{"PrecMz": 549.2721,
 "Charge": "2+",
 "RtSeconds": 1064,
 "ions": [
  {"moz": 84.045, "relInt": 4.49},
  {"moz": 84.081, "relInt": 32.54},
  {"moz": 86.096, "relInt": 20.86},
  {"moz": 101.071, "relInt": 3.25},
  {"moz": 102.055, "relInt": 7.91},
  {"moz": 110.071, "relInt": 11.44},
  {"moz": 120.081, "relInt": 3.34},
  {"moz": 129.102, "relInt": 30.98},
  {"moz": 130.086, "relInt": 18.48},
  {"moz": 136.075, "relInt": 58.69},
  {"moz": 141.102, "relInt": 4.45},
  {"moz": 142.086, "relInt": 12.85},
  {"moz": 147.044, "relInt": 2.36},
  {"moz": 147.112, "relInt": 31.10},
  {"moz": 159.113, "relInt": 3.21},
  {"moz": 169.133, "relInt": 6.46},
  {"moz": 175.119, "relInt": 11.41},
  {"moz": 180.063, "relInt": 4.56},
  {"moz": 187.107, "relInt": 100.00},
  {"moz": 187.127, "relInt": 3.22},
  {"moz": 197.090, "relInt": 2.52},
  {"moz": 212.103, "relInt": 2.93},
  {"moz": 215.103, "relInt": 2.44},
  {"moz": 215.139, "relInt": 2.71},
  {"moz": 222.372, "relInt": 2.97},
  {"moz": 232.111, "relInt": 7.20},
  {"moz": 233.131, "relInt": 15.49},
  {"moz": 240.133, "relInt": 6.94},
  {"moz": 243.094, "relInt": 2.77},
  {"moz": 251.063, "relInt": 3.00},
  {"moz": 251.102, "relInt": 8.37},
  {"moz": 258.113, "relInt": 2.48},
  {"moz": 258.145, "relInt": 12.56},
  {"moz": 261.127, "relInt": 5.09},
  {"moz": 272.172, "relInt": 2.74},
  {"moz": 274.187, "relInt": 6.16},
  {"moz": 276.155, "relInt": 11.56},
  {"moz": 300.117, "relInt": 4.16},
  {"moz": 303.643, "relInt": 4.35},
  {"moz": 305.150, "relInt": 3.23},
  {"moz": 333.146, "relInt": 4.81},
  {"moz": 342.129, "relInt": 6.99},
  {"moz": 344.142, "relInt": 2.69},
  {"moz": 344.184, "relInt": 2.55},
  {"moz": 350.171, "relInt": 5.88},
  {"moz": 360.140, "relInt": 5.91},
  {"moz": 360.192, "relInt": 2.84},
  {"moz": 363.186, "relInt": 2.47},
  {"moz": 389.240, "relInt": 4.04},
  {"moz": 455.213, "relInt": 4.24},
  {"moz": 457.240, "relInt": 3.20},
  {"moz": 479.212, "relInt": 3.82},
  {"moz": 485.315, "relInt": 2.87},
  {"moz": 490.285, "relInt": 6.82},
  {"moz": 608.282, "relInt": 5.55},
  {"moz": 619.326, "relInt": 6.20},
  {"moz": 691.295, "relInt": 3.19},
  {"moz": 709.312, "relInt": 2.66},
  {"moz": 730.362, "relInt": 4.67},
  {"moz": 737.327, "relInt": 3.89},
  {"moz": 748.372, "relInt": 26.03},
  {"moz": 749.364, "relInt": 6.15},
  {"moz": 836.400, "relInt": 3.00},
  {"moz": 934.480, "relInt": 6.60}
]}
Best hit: YK(+58.01)EETIEK
How sure: 75%
Other candidates: nothing close
Observed mass: 1096.530 Da
Labelled peaks: {"Y immonium": 136.08, "K-NH3 immonium": 84.08, "y1": 147.11, "y1-H2O": 129.10, "y6": 748.37, "L/I immonium": 86.10, "y1-NH3": 130.09, "y2-H2O": 258.15, "y2": 276.16, "E immonium": 102.06, "int(EET-H2O)": 342.13, "y4": 490.29, "y7": 934.48, "y5": 619.33, "int(EET)": 360.14, "b2": 350.17, "b2-NH3": 333.15, "y6-H2O": 730.36, "E-H2O immonium": 84.05, "y3": 389.24, "b3": 479.21, "b5-H2O": 691.30, "b5": 709.31, "int(ETI)": 344.18}

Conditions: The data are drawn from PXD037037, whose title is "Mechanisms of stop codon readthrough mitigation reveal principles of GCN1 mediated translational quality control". The study covers Caenorhabditis elegans and Homo sapiens. Digested with trypsin. The fragmentation method was HCD, and the measurements were made on Q Exactive HF.